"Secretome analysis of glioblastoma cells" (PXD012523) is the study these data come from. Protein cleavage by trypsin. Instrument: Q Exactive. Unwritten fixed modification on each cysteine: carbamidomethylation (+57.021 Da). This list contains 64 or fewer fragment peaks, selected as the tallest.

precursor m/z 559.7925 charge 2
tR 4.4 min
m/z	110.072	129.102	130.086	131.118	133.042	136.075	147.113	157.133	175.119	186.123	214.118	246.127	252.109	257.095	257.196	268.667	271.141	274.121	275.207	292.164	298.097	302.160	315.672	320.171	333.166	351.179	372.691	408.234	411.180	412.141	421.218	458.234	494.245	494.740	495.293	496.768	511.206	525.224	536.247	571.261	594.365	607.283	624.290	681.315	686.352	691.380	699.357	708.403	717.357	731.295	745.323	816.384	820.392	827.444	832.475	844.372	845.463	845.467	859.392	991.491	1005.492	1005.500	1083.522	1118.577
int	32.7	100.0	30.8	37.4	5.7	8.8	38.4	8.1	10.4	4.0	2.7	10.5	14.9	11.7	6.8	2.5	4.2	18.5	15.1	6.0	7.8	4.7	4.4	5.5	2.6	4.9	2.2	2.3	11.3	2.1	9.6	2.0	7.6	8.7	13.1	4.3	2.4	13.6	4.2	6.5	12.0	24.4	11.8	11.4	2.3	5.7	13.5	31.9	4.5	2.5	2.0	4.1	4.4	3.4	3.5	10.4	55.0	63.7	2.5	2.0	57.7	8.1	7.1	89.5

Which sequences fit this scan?
LCHNVGYKK [99%]

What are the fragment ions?
147.113 (y1); 275.207 (y2); 495.293 (y4); 594.365 (y5); 708.403 (y6); 845.463 (y7); 1005.492 (y8); 274.121 (b2); 411.180 (b3); 525.224 (b4); 624.290 (b5); 681.315 (b6); 844.372 (b7); 129.102 (y1-H2O); 130.086 (y1-NH3); 257.196 (y2-H2O); 691.380 (y6-NH3); 494.740 (y8-NH3++); 246.127 (a2); 816.384 (a7); 1118.577 (prec); 186.123 (internal NV-CO); 214.118 (internal NV); 252.109 (internal HN); 271.141 (internal NVG); 292.164 (internal YK); 298.097 (internal CH); 351.179 (internal HNV); 412.141 (internal CHN); 511.206 (internal CHNV); 110.072 (Imm-H); 133.042 (Imm-C(cam)); 136.075 (Imm-Y)

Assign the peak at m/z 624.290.
You are looking at b5 at m/z 624.290, which corresponds to the first 5 residues (LCHNV), charge 1+.

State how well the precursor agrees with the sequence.
Taking 559.7924 as the calculated m/z, the error equals +0.2 ppm.